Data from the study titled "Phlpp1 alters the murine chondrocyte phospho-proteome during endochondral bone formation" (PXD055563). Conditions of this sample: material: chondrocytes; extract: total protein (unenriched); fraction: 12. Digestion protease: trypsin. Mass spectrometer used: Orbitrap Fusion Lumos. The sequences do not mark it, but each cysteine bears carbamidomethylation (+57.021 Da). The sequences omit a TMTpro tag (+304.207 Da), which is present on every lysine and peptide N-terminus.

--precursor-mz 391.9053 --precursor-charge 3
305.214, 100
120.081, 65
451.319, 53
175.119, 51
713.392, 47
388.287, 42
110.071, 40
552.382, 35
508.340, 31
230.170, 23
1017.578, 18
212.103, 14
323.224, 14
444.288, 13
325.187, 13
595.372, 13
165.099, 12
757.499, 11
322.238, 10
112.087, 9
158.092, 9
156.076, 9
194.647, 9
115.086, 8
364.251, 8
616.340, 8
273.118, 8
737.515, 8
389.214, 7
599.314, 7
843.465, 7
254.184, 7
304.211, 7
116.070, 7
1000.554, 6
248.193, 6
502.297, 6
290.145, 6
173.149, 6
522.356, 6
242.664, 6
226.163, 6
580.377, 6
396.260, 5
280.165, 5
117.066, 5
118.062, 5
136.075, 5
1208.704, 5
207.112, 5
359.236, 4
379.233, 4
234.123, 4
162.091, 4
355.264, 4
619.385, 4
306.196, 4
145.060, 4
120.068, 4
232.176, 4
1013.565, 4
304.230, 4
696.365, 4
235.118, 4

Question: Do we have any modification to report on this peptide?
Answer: None to report.

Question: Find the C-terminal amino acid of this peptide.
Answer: Arginine [R].

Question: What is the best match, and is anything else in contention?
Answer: RPNLVDR
Confidence: very strong

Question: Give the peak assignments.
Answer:
Imm-R-NH3: 112.087
y1-NH3+: 158.092
y1+: 175.119
y2-NH3+: 273.118
y2+: 290.145
tag ion: 305.214
y3+: 389.214
y4+: 502.297
y5-NH3+: 599.314
y5+: 616.340
y6-NH3+: 696.365
y6+: 713.392